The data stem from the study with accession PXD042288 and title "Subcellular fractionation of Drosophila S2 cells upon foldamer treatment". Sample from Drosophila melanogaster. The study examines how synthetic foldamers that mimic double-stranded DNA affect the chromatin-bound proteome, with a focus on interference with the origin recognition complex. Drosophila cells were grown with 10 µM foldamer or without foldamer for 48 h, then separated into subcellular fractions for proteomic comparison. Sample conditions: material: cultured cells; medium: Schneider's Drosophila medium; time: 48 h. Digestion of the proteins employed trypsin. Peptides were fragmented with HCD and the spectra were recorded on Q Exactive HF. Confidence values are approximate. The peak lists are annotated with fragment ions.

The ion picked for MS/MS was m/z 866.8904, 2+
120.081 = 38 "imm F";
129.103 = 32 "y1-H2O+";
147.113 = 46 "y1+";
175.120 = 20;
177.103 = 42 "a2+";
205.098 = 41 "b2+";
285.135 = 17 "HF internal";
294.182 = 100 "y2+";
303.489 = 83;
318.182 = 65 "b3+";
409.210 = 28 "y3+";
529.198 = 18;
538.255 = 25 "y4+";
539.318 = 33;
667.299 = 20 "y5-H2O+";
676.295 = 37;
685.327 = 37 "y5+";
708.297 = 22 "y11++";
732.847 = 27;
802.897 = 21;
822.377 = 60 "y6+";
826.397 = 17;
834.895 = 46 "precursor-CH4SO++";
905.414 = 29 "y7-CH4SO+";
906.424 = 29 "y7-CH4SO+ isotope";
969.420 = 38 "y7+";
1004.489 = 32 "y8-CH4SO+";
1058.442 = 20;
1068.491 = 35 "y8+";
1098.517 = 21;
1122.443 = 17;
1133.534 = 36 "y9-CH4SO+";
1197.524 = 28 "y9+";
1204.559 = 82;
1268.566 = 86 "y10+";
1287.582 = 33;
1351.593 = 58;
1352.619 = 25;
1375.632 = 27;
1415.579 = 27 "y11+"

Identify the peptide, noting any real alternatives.
GFIM(ox)AEVM(ox)HFEDFK - near certain

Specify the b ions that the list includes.
b2 and b3.

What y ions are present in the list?
y1, y2, y3, y4, y5, y6, y7, y8, y9, y10 and y11.

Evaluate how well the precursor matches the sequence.
Calculated m/z: 866.8891; error: +1.5 ppm.